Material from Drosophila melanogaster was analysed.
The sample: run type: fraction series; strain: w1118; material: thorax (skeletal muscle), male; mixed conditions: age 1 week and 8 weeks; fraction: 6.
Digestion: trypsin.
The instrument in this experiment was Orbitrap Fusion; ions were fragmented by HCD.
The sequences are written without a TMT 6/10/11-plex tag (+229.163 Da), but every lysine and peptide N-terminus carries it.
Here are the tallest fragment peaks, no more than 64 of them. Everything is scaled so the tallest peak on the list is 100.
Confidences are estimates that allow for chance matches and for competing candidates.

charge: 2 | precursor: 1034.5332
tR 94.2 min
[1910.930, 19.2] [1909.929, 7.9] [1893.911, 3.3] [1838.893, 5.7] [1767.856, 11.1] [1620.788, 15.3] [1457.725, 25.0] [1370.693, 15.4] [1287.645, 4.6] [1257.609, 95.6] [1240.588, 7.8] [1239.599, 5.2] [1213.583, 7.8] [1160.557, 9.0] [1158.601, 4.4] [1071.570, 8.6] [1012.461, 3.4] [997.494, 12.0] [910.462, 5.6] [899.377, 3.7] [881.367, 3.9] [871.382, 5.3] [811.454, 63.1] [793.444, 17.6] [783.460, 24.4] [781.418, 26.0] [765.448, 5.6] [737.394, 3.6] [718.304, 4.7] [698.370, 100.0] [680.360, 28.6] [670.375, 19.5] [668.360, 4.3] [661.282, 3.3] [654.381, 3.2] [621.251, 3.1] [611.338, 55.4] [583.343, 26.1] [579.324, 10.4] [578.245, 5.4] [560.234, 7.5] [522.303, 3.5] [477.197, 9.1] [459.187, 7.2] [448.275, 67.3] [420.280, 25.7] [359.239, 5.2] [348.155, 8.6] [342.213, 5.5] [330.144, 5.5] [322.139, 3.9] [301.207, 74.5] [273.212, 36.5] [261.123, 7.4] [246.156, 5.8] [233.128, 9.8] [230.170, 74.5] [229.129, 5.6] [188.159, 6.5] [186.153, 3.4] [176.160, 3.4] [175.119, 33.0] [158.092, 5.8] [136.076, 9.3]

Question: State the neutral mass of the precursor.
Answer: From (m/z − 1.00728) × 2 we get 2067.052 Da.

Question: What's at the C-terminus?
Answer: Arginine, symbol R.

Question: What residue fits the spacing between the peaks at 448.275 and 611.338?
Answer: Spacing 163.063 -> tyrosine (Y), residue mass 163.063.

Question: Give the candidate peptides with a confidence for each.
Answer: AFYSLPYSETTGYLAR (0.99)

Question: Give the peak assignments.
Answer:
175.119	y1
246.156	y2
359.239	y3
522.303	y4
579.324	y5
781.418	y7
910.462	y8
997.494	y9
1160.557	y10
1257.609	y11
1370.693	y12
1457.725	y13
1620.788	y14
1767.856	y15
301.207	b1
448.275	b2
611.338	b3
698.370	b4
811.454	b5
1071.570	b7
1158.601	b8
1287.645	b9
158.092	y1-NH3
229.129	y2-NH3
342.213	y3-NH3
1239.599	y11-H2O
1240.588	y11-NH3
793.444	b5-H2O
273.212	a1
420.280	a2
583.343	a3
670.375	a4
783.460	a5
233.128	int(PY-CO)
261.123	int(PY)
322.139	int(TGY)
330.144	int(PYS-H2O)
348.155	int(PYS)
477.197	int(PYSE)
578.245	int(PYSET)
136.076	imm. Y
230.170	whole tag

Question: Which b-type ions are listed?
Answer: b1, b2, b3, b4, b5, b7, b8 and b9.

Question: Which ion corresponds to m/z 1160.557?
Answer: Ion: y10. m/z: 1160.557. Corresponds to the last 10 residues (YSETTGYLAR), charge 1+.

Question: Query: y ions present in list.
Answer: y1, y2, y3, y4, y5, y7, y8, y9, y10, y11, y12, y13, y14 and y15.